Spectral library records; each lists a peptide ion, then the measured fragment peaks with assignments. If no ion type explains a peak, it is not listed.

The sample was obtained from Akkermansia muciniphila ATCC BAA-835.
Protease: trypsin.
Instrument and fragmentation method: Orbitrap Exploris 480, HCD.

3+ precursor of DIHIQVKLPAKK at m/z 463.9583
mz 110.072 abund 131 (immonium H)
mz 129.102 abund 804 (y1-H2O)
mz 130.086 abund 143 (y1-NH3)
mz 147.113 abund 288 (y1)
mz 201.123 abund 1000 (a2)
mz 222.153 abund 64 (y4^2)
mz 275.209 abund 59 (y2)
mz 297.194 abund 90 (int PAK)
mz 346.243 abund 49 (y3)
mz 366.176 abund 153 (b3)
mz 387.920 abund 96 (y10^3)
mz 443.298 abund 380 (y4)
mz 474.279 abund 53 (b8^2)
mz 512.845 abund 98 (y9^2)
mz 556.381 abund 102 (y5)
mz 607.320 abund 154 (b5)
mz 706.389 abund 147 (b6)
How sure: 99%

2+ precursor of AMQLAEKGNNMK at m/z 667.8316
mz 101.071 abund 481 (immonium Q)
mz 104.053 abund 117 (immonium M)
mz 129.102 abund 266 (y1-H2O)
mz 130.087 abund 69 (y1-NH3)
mz 147.113 abund 176 (y1)
mz 175.090 abund 409 (a2)
mz 203.085 abund 250 (b2)
mz 214.155 abund 84 (int QL-CO)
mz 242.150 abund 91 (int QL)
mz 260.107 abund 111 (int MQ)
mz 278.153 abund 104 (y2)
mz 313.187 abund 64 (int QLA)
mz 331.143 abund 736 (b3)
mz 373.191 abund 34 (int MQL)
mz 392.196 abund 50 (y3)
mz 416.232 abund 40 (a4)
mz 444.228 abund 156 (b4)
mz 446.221 abund 43 (y8^2)
mz 502.763 abund 113 (y9^2)
mz 506.240 abund 58 (y4)
mz 515.265 abund 85 (b5)
mz 529.259 abund 34 (b10^2)
mz 557.787 abund 265 (y10-H2O^2)
mz 558.281 abund 430 (y10-NH3^2)
mz 563.261 abund 369 (y5)
mz 566.793 abund 264 (y10^2)
mz 632.312 abund 226 (y11^2)
mz 644.307 abund 43 (b6)
mz 659.319 abund 155 (p-NH3^2)
mz 691.356 abund 325 (y6)
mz 802.385 abund 77 (y7-H2O)
mz 820.398 abund 427 (y7)
mz 873.426 abund 48 (y8-H2O)
mz 874.414 abund 140 (y8-NH3)
mz 891.436 abund 1000 (y8)
mz 943.468 abund 48 (b9)
mz 986.504 abund 61 (y9-H2O)
mz 987.494 abund 111 (y9-NH3)
mz 1004.519 abund 670 (y9)
mz 1057.511 abund 106 (b10)
mz 1115.554 abund 198 (y10-NH3)
mz 1132.578 abund 208 (y10)
mz 1188.554 abund 42 (b11)
How sure: 99%

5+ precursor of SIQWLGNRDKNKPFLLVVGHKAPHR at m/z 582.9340
mz 101.071 abund 124 (immonium Q)
mz 110.071 abund 91 (immonium H)
mz 120.081 abund 56 (immonium F)
mz 173.128 abund 1000 (a2)
mz 175.119 abund 92 (y1)
mz 201.123 abund 156 (b2)
mz 329.182 abund 60 (b3)
mz 373.215 abund 53 (y6^2)
mz 401.724 abund 40 (y7^2)
mz 409.231 abund 149 (y3)
mz 451.261 abund 46 (y8^2)
mz 480.268 abund 186 (y4)
mz 490.961 abund 70 (y13^3)
mz 500.794 abund 48 (y9^2)
mz 557.333 abund 82 (y10^2)
mz 608.363 abund 102 (y5)
mz 613.877 abund 76 (y11^2)
mz 614.377 abund 82 (y16^3)
mz 735.938 abund 320 (y13^2)
mz 745.420 abund 45 (y6)
mz 761.771 abund 111 (y20^3)
mz 799.467 abund 141 (y21^3)
mz 802.443 abund 105 (y7)
mz 901.511 abund 61 (y8)
How sure: 99%

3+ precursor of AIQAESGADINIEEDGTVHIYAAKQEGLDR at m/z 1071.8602
mz 101.071 abund 404 (immonium Q)
mz 157.134 abund 465 (a2)
mz 175.119 abund 285 (y1)
mz 185.129 abund 299 (b2)
mz 200.102 abund 218 (int QA)
mz 313.187 abund 740 (b3)
mz 329.146 abund 214 (int QAE)
mz 384.225 abund 418 (b4)
mz 460.254 abund 117 (y4)
mz 513.269 abund 240 (b5)
mz 600.310 abund 98 (b6)
mz 700.865 abund 120 (y12^2)
mz 717.357 abund 89 (y6)
mz 728.356 abund 85 (b8)
mz 829.433 abund 195 (y15^2)
mz 845.447 abund 126 (y7)
mz 886.951 abund 104 (y16^2)
mz 916.484 abund 144 (y8)
mz 951.478 abund 136 (y17^2)
mz 987.525 abund 168 (y9)
mz 1015.998 abund 353 (y18^2)
mz 1063.545 abund 262 (y19-H2O^2)
mz 1064.020 abund 119 (y19-NH3^2)
mz 1066.178 abund 134 (p-NH3^3)
mz 1129.561 abund 696 (y20^2)
mz 1150.577 abund 261 (y10)
mz 1186.106 abund 408 (y21^2)
mz 1243.615 abund 401 (y22^2)
mz 1263.678 abund 118 (y11)
mz 1279.123 abund 252 (y23^2)
mz 1307.649 abund 611 (y24^2)
mz 1351.164 abund 1000 (y25^2)
mz 1400.737 abund 140 (y12)
mz 1406.683 abund 150 (y26-H2O^2)
mz 1415.683 abund 398 (y26^2)
mz 1442.711 abund 123 (y27-NH3^2)
mz 1451.203 abund 614 (y27^2)
mz 1506.735 abund 133 (y28-NH3^2)
mz 1657.873 abund 99 (y15)
How sure: 99%